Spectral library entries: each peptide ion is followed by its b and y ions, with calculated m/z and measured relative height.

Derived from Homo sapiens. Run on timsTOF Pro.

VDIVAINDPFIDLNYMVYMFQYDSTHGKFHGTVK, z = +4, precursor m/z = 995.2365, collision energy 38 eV
-----
215.103:47 <b2>
328.187:68 <b3>
427.255:100 <b4>
498.292:73 <b5>
505.780:43 <y9++>
599.820:77 <y11++>
611.376:52 <b6>
725.419:25 <b7>
738.865:31 <y13++>
840.446:55 <b8>
873.494:11 <y8>
876.429:51 <y15++>
941.949:36 <y16++>
1023.481:73 <y17++>
1073.015:10 <y18++>
1084.567:76 <b10>
1138.535:84 <y19++>
1197.651:9 <b11>
1220.067:32 <y20++>
1277.088:29 <y21++>
1312.678:39 <b12>
1313.660:18 <y12>
1333.630:55 <y22++>
1391.144:41 <y23++>
1425.762:19 <b13>
1521.220:34 <y25++>
1569.746:12 <y26++>
1684.281:49 <y28++>
-----

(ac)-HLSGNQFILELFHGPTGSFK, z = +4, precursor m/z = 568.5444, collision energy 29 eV
-----
438.235:30 <y4>
591.301:12 <b10++>
636.335:38 <y6>
647.843:100 <b11++>
693.357:23 <y7>
723.393:28 <y13++>
826.384:68 <b7>
989.495:62 <b18++>
-----

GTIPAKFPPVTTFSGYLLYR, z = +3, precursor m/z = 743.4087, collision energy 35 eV
-----
338.182:27 <y2>
369.213:51 <b4>
406.737:40 <b8++>
436.237:38 <y7++>
440.250:8 <b5>
451.266:92 <y3>
455.263:52 <b9++>
504.797:17 <b10++>
509.771:32 <y8++>
555.321:56 <b11++>
564.350:29 <y4>
568.345:26 <b6>
715.414:37 <b7>
727.414:43 <y5>
757.406:34 <y13++>
784.435:100 <y6>
812.466:12 <b8>
871.467:45 <y7>
930.506:33 <y16++>
979.033:23 <y17++>
1008.588:36 <b10>
1018.536:29 <y8>
1109.635:18 <b11>
1119.583:7 <y9>
1210.683:27 <b12>
1220.631:27 <y10>
1319.699:13 <y11>
1513.805:7 <y13>
-----

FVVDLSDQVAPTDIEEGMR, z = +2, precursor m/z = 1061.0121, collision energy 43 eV
-----
461.239:9 <b4>
574.324:51 <b5>
621.266:28 <y5>
849.377:9 <y7>
904.441:45 <b8>
1003.509:25 <b9>
1047.478:55 <y9>
1074.547:64 <b10>
1118.515:100 <y10>
1217.583:52 <y11>
1345.642:9 <y12>
1387.674:9 <b13>
1460.669:45 <y13>
1547.701:25 <y14>
-----

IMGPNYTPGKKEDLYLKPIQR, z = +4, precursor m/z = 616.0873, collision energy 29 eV
-----
245.132:13 <b2>
321.208:49 <y5++>
377.750:61 <y6++>
459.282:62 <y7++>
513.314:100 <y4>
515.824:90 <y8++>
573.338:21 <y9++>
641.409:78 <y5>
676.312:15 <b6>
701.906:15 <y11++>
754.493:17 <y6>
765.954:40 <y12++>
794.464:34 <y13++>
842.991:37 <y14++>
893.515:21 <y15++>
917.557:11 <y7>
975.046:23 <y16++>
1030.641:17 <y8>
1032.068:29 <y17++>
1059.529:26 <b10>
1145.668:13 <y9>
1274.710:22 <y10>
1402.805:29 <y11>
-----

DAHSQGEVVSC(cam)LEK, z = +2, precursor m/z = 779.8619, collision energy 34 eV
-----
324.130:98 <b3>
389.239:20 <y3>
411.162:23 <b4>
539.221:100 <b5>
549.270:42 <y4>
636.302:50 <y5>
725.285:16 <b7>
735.371:42 <y6>
824.353:27 <b8>
834.439:14 <y7>
923.422:10 <b9>
1010.454:39 <b10>
1020.503:49 <y9>
1148.562:42 <y10>
1170.484:23 <b11>
1235.594:33 <y11>
1412.611:17 <b13>
-----

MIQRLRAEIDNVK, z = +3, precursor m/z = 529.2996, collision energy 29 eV
-----
245.132:46 <b2>
472.762:60 <y8++>
475.251:16 <y4>
529.292:26 <b4>
529.304:100 <y9++>
588.335:39 <y5>
642.376:29 <b5>
720.393:23 <b12++>
788.415:16 <y7>
944.516:14 <y8>
998.556:18 <b8>
-----

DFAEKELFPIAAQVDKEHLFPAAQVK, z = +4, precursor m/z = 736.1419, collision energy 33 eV
-----
539.266:40 <b9++>
613.367:57 <y6>
631.327:87 <b11++>
691.875:16 <y12++>
720.320:67 <b6>
741.409:43 <y13++>
805.438:38 <y14++>
833.404:17 <b7>
840.957:16 <y15++>
876.476:100 <y16++>
933.018:30 <y17++>
980.472:75 <b8>
981.544:38 <y18++>
1035.021:98 <b18++>
-----

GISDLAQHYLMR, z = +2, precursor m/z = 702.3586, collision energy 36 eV
-----
258.145:64 <b3>
306.159:9 <y2>
373.172:100 <b4>
419.243:68 <y3>
486.256:22 <b5>
557.293:24 <b6>
582.307:32 <y4>
685.352:36 <b7>
719.366:77 <y5>
822.410:36 <b8>
847.424:71 <y6>
918.461:59 <y7>
985.474:9 <b9>
1031.546:20 <y8>
1146.572:23 <y9>
1229.598:11 <b11>
1233.604:23 <y10>
-----

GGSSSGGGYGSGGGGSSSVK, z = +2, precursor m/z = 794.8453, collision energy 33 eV
-----
202.082:62 <b3>
289.114:100 <b4>
433.168:97 <b6>
564.299:45 <y6>
710.274:49 <b9>
735.363:68 <y9>
822.395:45 <y10>
854.328:65 <b11>
879.417:29 <y11>
1156.523:48 <y14>
1169.445:38 <b16>
1213.544:16 <y15>
1300.576:29 <y16>
-----

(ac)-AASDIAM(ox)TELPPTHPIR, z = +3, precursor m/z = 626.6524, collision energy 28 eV
-----
385.256:100 <y3>
409.238:80 <y7++>
465.780:56 <y8++>
522.315:30 <y4>
530.301:45 <y9++>
580.825:88 <y10++>
623.362:16 <y5>
720.415:10 <y6>
747.351:23 <b14++>
817.468:73 <y7>
930.552:30 <y8>
1160.642:16 <y10>
1255.588:19 <b12>
-----

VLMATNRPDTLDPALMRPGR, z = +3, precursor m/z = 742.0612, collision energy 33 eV
-----
329.193:50 <y3>
449.258:74 <y8++>
671.351:50 <y12++>
897.509:30 <y8>
948.495:100 <b17++>
1006.512:89 <y18++>
1012.536:29 <y9>
1063.054:64 <y19++>
1212.641:17 <b11>
1327.667:76 <b12>
-----